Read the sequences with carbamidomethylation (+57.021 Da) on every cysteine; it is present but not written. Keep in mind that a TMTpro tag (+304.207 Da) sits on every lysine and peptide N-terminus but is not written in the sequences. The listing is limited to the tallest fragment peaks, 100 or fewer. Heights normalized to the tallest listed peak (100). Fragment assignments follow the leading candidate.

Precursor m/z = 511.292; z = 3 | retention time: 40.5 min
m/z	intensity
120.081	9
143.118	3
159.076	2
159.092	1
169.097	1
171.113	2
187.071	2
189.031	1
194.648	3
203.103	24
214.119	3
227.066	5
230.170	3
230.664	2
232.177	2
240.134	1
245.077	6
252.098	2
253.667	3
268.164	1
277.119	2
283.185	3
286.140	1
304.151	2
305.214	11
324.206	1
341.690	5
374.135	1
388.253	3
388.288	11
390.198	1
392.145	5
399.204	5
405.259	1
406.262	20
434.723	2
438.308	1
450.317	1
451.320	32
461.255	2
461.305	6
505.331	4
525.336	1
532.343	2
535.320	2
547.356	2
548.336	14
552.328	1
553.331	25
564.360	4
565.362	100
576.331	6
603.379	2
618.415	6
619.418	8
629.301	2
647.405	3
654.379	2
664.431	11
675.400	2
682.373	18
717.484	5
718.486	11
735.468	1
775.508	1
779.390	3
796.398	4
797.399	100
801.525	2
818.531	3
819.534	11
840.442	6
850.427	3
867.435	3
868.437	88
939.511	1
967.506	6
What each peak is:
120.08 imm F
143.12 int AV-28
159.08 int DA-28
171.11 int AV
187.07 int DA
214.12 int VN
227.07 int ED-18
245.08 int ED
277.12 int FE
283.19 y2^2
286.14 int DAV
305.21 cleaved tag
324.21 y3-17^2
374.14 int FED-18
392.15 int FED
406.26 b1
451.32 y1
525.34 a2
535.32 b2-18
547.36 y2-18
548.34 y2-17
553.33 b2
565.36 y2
647.41 y3-17
654.38 a3
664.43 y3
682.37 b3
735.47 y4
779.39 b4-18
797.40 b4
840.44 a5
850.43 b5-18
868.44 b5
939.51 a6
967.51 b6
Likeliest peptide: TFEDAVNK
How sure: almost certain
Formula: C56[13C]14H112N12[15N]4O21
Explained intensity: 75%
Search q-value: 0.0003
Protein match: NAD-dependent malic enzyme, mitochondrial (Me2, Q99KE1)
Peptide ends: one end was not made by the enzyme

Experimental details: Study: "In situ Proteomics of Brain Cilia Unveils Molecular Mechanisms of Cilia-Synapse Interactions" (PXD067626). Taxonomy: Mus musculus. Sample conditions: extract: streptavidin-enriched biotinylated proteins; fraction: fraction 5. The peptides come from proteins digested with trypsin. Fragmentation by HCD.